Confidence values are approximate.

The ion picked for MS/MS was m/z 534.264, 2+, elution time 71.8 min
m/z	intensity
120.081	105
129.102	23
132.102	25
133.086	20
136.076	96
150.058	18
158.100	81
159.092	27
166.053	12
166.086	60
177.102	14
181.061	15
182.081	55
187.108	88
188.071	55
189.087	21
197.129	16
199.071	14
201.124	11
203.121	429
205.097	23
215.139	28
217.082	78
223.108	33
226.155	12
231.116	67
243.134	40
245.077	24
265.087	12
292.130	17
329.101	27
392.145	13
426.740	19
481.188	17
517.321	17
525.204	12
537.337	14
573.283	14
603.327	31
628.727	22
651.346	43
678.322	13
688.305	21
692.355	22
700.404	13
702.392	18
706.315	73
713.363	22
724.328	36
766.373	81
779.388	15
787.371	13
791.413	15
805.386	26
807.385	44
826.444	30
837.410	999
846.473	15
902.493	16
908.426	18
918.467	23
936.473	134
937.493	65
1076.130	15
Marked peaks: 132.102 is y1 +L | 651.346 is y5 | 766.373 is y6 +D | 837.410 is y7 +A | 936.473 is y8 +V | 231.116 is b2 +MV | 573.283 is b5 +ADR | 807.385 is b7 +FS | 243.134 is y2-H2O | 918.467 is y8-H2O | 203.121 is a2 | 779.388 is a7 | 189.087 is internal SE-CO | 199.071 is internal SE-H2O | 217.082 is internal SE | 120.081 is imm(F)
Best candidate: MVADRFSEL, probability 99%
Chemical formula: C46H74N12O15S; Calculated mass: 1066.5117 Da; Bond coverage: 7 of 8

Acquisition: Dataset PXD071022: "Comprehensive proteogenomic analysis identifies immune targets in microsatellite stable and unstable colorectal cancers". Sample source (organism): Homo sapiens. Conditions of this sample: material: primary tumor tissue (large intestine); clinical group: colorectal adenocarcinoma; extract: HLA class I peptides (W6/32 immunoprecipitation). These peptides were analyzed without prior protease digestion. Recorded on Orbitrap Ascend.